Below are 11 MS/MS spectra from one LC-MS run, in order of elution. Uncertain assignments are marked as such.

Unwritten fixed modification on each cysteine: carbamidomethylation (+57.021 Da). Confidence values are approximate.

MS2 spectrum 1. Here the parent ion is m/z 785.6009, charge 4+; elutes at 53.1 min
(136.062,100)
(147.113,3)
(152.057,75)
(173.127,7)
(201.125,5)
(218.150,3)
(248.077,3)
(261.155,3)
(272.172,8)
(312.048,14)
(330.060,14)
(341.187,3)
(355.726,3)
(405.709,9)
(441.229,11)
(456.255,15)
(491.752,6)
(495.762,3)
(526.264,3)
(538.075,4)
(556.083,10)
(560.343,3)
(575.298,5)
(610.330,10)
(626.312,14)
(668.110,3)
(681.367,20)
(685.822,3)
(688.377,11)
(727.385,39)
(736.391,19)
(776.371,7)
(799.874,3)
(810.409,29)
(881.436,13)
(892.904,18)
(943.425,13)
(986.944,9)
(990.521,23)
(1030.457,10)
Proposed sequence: RVAEPGAEATSSTGEESGS[Phospho]EHPPAVPMHNK
How sure: possible
Could also be: RVAEPGAEATSSTGEES[Phospho]GSEHPPAVPMHNK (possible)
Too few site-determining ions to place the modification firmly.
Matched peaks under the best match: 147.113: y1, 261.155: y2, 341.187: b7++, 405.709: b8++, 441.229: b9++, 456.255: b4, 491.752: b10++, 495.762: y9++, 526.264: b11-H2O++, 610.330: b6, 626.312: y5, 681.367: b7, 799.874: y15-H3PO4++, 810.409: b8, 892.904: y17-H3PO4++, 943.425: y18-H3PO4++, 986.944: y19-H3PO4++, 990.521: y9, 1030.457: y20-H3PO4++

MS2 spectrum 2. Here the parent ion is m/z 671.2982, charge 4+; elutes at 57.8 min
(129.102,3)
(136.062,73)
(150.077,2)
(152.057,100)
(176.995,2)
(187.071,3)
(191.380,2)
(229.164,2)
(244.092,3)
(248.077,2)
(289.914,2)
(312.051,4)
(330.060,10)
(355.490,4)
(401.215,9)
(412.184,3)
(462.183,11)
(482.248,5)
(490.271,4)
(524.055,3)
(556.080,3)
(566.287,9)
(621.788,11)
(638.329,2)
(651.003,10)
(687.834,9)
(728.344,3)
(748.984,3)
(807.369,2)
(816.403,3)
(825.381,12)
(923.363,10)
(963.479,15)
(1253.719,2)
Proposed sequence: ATIHGHAGAFPAAGDAGEGAPGGGSS[Phospho]PER
How sure: likely
Could also be: ATIHGHAGAFPAAGDAGEGAPGGGS[Phospho]SPER (unlikely)
Too few site-determining ions to place the modification firmly.
Matched peaks under the best match: 244.092: internal AGD, 401.215: y3, 412.184: internal PAAGD, 462.183: y9++, 482.248: b10++, 566.287: b12++, 687.834: b15++, 728.344: y8-H3PO4, 807.369: b18-H2O++, 816.403: b9, 825.381: y9-H3PO4, 923.363: y9, 963.479: b10

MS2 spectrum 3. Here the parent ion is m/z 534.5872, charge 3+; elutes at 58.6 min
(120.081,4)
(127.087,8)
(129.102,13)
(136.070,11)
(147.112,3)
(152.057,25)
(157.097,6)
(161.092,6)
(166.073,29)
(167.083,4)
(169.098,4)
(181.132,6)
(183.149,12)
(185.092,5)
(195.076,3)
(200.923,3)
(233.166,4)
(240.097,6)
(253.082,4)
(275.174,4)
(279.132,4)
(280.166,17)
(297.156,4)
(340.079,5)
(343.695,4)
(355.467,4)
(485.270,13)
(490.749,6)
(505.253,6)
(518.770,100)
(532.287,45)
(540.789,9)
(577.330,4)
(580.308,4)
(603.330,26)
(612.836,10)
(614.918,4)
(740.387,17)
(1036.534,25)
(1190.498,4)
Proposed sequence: TSS[Phospho]PIPAQHAPRPY
How sure: possible
Could also be: TS[Phospho]SPIPAQHAPRPY (unlikely); T[Phospho]SSPIPAQHAPRPY (unlikely)
Too few site-determining ions to place the modification firmly.
Matched peaks under the best match: 161.092: a2, 169.098: internal PA, 279.132: y2, 297.156: internal PAQ, 505.253: internal PAQHA, 518.770: y9++, 532.287: y4, 603.330: y5, 740.387: y6, 1036.534: y9

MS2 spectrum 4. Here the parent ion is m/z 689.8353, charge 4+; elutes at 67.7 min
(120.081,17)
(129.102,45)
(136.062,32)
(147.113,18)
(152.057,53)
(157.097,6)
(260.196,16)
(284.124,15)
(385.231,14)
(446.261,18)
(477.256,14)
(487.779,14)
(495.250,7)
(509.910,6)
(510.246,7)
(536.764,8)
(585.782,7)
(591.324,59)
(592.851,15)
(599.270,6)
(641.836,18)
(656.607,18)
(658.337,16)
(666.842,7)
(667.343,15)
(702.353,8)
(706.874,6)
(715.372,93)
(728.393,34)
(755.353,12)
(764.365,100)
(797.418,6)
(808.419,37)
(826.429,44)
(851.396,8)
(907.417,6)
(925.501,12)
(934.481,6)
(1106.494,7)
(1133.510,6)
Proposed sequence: VKVEPADSVESSPPSITHS[Phospho]PQNELK as its M+1 isotope
How sure: probable
Calculated mass: 2754.3113 Da
Matched peaks: 129.102: y1-H2O, 147.113: y1, 260.196: y2, 284.124: internal PAD, 509.910: y13+++, 510.246: y13+++ isotope, 599.270: internal PADSVE, 666.842: y12-H3PO4++, 667.343: y12-H3PO4++ isotope, 715.372: y13-H3PO4++, 728.393: y6, 755.353: y13-H2O++, 764.365: y13++, 797.418: y7-H3PO4, 808.419: b8-H2O, 826.429: b8, 851.396: y15++, 925.501: b9, 934.481: y8-H3PO4, 1133.510: y9

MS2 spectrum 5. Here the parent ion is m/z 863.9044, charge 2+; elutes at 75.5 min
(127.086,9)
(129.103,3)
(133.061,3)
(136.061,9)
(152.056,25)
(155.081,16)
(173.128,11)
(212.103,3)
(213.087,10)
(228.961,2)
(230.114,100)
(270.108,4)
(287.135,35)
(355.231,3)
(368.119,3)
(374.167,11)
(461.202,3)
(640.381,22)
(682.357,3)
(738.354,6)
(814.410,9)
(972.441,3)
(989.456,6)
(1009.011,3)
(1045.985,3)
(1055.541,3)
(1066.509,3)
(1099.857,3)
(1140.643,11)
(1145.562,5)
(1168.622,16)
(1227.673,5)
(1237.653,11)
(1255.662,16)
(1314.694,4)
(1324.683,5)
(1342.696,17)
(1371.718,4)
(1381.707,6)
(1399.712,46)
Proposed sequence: S[Phospho]ISLTRPGSSSLSSGPN
How sure: likely
Could also be: SIS[Phospho]LTRPGSSSLSSGPN (unlikely)
Too few site-determining ions to place the modification firmly.
Matched peaks under the best match: 127.086: internal PG-CO, 133.061: y1, 155.081: internal PG, 212.103: y2-H2O, 213.087: y2-NH3, 230.114: y2, 270.108: y3-NH3, 287.135: y3, 368.119: b3, 374.167: y4, 461.202: y5, 640.381: b6-H3PO4, 738.354: b6, 989.456: y11, 1055.541: b11-H3PO4, 1145.562: y12, 1168.622: b12-H3PO4, 1255.662: b13-H3PO4, 1342.696: b14-H3PO4, 1399.712: b15-H3PO4

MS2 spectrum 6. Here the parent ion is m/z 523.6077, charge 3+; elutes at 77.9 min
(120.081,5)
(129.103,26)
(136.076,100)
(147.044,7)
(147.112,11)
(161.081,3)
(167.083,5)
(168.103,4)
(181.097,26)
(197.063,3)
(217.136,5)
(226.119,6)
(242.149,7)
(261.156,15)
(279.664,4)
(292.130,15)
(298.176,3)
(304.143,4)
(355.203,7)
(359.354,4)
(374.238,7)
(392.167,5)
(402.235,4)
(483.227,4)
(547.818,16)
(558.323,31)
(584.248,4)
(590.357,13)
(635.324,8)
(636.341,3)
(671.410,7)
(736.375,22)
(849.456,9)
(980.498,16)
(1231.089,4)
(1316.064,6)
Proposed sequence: YQLS[Phospho]PTKLPSINK
How sure: probable
Could also be: YQLSPT[Phospho]KLPSINK (unlikely)
Too few site-determining ions to place the modification firmly.
Calculated mass: 1567.8011 Da; Termini: one end was not made by the enzyme
Matched peaks under the best match: 129.103: y1-H2O, 136.076: Imm-Y, 147.112: y1, 242.149: internal QL, 261.156: y2, 279.664: y5++, 292.130: b2, 298.176: internal LPS, 374.238: y3, 558.323: y5, 590.357: y11-H3PO4++, 671.410: y6

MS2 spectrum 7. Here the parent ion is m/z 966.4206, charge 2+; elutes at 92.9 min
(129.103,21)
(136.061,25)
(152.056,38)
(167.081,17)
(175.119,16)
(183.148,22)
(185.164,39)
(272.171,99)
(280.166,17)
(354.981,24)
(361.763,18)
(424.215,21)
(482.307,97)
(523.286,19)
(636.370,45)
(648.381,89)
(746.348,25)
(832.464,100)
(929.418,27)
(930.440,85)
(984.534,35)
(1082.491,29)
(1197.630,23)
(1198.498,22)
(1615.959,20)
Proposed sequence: IVSGS[Phospho]PIST[Phospho]PSPS[Phospho]PLPR
How sure: possible
Could also be: IVSGS[Phospho]PIS[Phospho]TPSPS[Phospho]PLPR (unlikely); IVS[Phospho]GSPIST[Phospho]PSPS[Phospho]PLPR (unlikely); IVS[Phospho]GSPIS[Phospho]TPSPS[Phospho]PLPR (unlikely)
Too few site-determining ions to place the modification firmly.
Matched peaks under the best match: 175.119: y1, 185.164: a2, 272.171: y2, 482.307: y4, 523.286: b6-H3PO4, 636.370: b7-H3PO4, 648.381: y6-H3PO4, 832.464: y8-H3PO4, 930.440: y8, 1198.498: y10

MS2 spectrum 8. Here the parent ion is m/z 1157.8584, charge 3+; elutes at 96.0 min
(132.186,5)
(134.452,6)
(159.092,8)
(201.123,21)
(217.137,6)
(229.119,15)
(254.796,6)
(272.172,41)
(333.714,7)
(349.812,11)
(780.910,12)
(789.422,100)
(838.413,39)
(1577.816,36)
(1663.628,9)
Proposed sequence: EVDDILGEGSDDSDSEKRRPEEQEEEPQPR as its M+1 isotope
How sure: possible
Matched peaks: 201.123: a2, 229.119: b2, 272.172: y2, 1663.628: b16

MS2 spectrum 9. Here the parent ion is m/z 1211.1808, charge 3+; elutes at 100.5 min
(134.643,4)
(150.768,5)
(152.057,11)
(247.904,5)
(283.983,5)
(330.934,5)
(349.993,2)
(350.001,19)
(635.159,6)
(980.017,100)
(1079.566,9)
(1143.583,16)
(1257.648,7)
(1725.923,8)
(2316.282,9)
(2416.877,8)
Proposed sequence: S[Phospho]ASS[Phospho]ES[Phospho]EAENLEAQPQSTVRPEEIPPIPENR
How sure: unlikely
Could also be: S[Phospho]AS[Phospho]SES[Phospho]EAENLEAQPQSTVRPEEIPPIPENR (unlikely); S[Phospho]AS[Phospho]S[Phospho]ESEAENLEAQPQSTVRPEEIPPIPENR (unlikely); SAS[Phospho]S[Phospho]ES[Phospho]EAENLEAQPQSTVRPEEIPPIPENR (unlikely)
Too few site-determining ions to place the modification firmly.
Matched peaks under the best match: 980.017: y17++, 1079.566: y19++, 1257.648: y22++

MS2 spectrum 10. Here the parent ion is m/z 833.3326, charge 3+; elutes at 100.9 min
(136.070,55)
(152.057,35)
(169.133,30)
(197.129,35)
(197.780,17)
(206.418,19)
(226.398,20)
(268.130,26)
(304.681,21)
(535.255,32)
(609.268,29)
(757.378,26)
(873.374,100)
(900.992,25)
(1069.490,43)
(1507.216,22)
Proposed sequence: Y[Phospho]S[Phospho]PTSPTYSPTSPVYTPTS[Phospho]PK
How sure: unlikely
Could also be: YS[Phospho]PTSPTYS[Phospho]PTSPVYTPT[Phospho]SPK (unlikely); YS[Phospho]PTS[Phospho]PTYSPTSPVYTPT[Phospho]SPK (unlikely)
Too few site-determining ions to place the modification firmly.
Matched peaks under the best match: 535.255: y9++, 609.268: y5, 873.374: y7, 1069.490: y9

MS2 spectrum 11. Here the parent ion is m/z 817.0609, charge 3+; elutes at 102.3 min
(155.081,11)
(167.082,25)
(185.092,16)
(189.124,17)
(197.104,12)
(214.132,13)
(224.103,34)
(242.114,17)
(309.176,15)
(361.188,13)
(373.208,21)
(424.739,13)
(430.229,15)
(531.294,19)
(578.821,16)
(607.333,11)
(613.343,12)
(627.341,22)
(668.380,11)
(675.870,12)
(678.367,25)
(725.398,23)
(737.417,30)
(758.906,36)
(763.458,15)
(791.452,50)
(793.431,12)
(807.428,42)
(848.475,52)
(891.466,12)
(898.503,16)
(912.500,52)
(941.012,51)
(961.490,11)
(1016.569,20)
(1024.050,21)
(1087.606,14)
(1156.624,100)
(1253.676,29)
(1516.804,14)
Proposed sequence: IGSGSFGDIYLGANIAS[Phospho]GEEVAIK as its M+1 isotope
How sure: unlikely
Could also be: GPPGPYGRPGY[Phospho]KGEIGFPGRPGR (unlikely); IGSGSFGDIY[Phospho]LGANIASGEEVAIK as its M+1 isotope (unlikely)
Matched peaks under the best match: 373.208: y7++, 758.906: y15-H3PO4++, 1516.804: y15-H3PO4

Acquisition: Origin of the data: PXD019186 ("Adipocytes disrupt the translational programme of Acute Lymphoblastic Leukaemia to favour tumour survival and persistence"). The sample comes from Homo sapiens. Sample conditions: strain: Nalm-6; material: leukaemia cells isolated from co-culture; health: acute lymphoblastic leukaemia; medium: RPMI 1640 with 10% FBS; extract: phosphopeptides (TiO2 enrichment). Digest: trypsin. The measurements were made on Q Exactive.